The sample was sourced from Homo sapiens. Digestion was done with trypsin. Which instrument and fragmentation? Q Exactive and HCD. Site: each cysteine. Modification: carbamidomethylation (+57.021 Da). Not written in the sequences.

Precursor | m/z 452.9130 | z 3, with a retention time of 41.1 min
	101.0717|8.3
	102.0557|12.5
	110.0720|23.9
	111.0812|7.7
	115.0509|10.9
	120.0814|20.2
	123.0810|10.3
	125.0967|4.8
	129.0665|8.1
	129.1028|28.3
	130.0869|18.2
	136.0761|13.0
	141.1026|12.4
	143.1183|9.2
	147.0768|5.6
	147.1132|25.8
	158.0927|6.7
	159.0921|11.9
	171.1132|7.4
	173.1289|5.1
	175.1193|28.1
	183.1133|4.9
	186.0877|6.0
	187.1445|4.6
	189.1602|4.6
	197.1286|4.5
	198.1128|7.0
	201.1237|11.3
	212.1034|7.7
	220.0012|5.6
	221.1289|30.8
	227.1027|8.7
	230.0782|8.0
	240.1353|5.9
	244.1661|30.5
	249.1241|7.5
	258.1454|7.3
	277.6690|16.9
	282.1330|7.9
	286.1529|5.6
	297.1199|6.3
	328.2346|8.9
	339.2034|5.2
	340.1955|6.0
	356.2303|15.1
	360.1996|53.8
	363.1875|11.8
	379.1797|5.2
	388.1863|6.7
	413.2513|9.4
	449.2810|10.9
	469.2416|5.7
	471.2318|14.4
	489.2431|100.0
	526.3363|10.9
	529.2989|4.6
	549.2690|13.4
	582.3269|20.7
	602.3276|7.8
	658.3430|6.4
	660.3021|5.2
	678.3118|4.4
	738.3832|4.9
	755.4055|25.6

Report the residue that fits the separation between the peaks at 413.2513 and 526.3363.
Observed difference: 113.0850. Matching residue: leucine or isoleucine (L/I). Residue mass: 113.0841.

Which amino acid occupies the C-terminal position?
Arginine [R].

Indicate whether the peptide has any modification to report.
Yes. Modification entry: a diglycine remnant of ubiquitin on K1.

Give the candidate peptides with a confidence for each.
K[GG]LGINDIEGQR (99%)

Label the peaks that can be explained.
y1 (175.1193), y3 (360.1996), y4 (489.2431), y5 (602.3276), b2 (356.2303), b3 (413.2513), b4 (526.3363), b6 (755.4055), y1-NH3 (158.0927), y2-NH3 (286.1529), y4-H2O (471.2318), b2-NH3 (339.2034), b6-NH3 (738.3832), a2 (328.2346), imm. Q (101.0717), imm. E (102.0557)

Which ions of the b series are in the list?
b2, b3, b4 and b6.

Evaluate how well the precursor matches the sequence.
theoretical_mz=452.9125; error=+1.1 ppm.

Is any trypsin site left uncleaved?
None.